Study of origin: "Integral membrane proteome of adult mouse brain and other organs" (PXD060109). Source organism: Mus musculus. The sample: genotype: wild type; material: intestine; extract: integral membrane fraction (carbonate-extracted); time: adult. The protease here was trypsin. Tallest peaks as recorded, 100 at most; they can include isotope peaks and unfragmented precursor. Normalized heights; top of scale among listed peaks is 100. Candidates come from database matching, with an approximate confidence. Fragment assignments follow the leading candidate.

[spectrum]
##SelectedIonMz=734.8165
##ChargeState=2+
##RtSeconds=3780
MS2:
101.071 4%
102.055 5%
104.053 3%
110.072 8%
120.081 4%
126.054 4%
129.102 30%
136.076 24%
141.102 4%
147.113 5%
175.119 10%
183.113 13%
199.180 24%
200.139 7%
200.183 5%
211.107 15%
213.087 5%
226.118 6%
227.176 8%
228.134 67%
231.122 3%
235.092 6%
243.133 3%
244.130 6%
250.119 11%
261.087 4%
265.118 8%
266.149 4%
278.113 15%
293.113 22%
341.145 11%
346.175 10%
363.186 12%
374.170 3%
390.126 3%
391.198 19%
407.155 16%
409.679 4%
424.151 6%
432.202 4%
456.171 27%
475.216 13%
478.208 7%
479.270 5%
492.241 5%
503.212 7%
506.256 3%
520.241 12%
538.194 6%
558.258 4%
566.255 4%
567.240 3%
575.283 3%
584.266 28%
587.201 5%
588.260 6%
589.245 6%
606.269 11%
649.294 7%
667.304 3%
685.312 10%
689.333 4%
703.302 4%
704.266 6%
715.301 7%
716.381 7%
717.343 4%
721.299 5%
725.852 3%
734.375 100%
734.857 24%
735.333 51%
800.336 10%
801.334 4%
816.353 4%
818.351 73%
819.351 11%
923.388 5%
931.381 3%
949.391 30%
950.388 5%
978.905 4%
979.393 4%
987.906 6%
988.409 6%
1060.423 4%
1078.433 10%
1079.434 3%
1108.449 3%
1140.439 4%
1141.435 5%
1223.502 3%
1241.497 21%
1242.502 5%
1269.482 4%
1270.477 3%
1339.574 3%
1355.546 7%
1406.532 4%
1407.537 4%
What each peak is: 235.092 = y2 | 363.186 = y3 | 606.269 = y5 | 721.299 = y6 | 818.351 = y7 | 409.679 = y7(2+) | 949.391 = y8 | 1078.433 = y9 | 1241.497 = y10 | 1355.546 = y11 | 228.134 = b2 | 391.198 = b3 | 520.241 = b4 | 588.260 = y5-H2O | 589.245 = y5-NH3 | 704.266 = y6-NH3 | 800.336 = y7-H2O | 931.381 = y8-H2O | 1060.423 = y9-H2O | 211.107 = b2-NH3 | 374.170 = b3-NH3 | 503.212 = b4-NH3 | 200.139 = a2 | 492.241 = a4 | 213.087 = internal-PD | 244.130 = internal-DK | 250.119 = internal-NY-CO | 265.118 = internal-YE-CO | 278.113 = internal-NY | 293.113 = internal-YE | 341.145 = internal-PDQ | 407.155 = internal-NYE | 424.151 = internal-YEM | 456.171 = internal-PDQD | 538.194 = internal-NYEM | 584.266 = internal-PDQDK | 685.312 = internal-PDQDKT | 101.071 = Q immonium | 102.055 = E immonium | 104.053 = M immonium | 136.076 = Y immonium | 801.334 = y7-H2O isotope | 819.351 = y7 isotope | 950.388 = y8 isotope | 1079.434 = y9 isotope | 1242.502 = y10 isotope
Candidate sequences:
  INYEMPDQDKTD | confident
Formula: C61H93N15O25S
Calculated mass: 1467.6188 Da
Intensity explained: 55%
Bond coverage: 9 of 11
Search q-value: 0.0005
Protein's organism: Mus musculus
Residues whose order the peaks leave open: Q8-D9, T11-D12